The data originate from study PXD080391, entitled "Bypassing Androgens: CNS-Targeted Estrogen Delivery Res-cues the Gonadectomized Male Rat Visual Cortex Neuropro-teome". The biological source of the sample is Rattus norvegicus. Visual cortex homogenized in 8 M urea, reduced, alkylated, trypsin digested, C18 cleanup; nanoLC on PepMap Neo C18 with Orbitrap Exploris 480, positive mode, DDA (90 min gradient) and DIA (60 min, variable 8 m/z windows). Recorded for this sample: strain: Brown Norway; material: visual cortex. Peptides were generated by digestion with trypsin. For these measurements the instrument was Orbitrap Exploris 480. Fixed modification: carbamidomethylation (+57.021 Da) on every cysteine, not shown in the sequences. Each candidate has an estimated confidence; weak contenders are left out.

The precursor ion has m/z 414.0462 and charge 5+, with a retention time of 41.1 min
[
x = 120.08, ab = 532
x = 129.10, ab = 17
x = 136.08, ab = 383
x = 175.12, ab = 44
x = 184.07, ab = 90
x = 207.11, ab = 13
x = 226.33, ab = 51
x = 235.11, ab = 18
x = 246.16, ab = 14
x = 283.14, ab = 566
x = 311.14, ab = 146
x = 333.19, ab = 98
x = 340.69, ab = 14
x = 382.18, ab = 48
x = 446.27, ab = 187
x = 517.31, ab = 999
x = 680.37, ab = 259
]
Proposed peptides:
* IKELTNICSPIISKPKPK - 60%
Peak labels:
129.10 → y1-H2O
Likely co-fragmented peptide: FYALSAR, 2+, precursor 414.22. Ions: y1 175.12, y2 246.16, b2 311.14, y3 333.19, b3 382.18, y4 446.27, y5 517.31, y6 680.37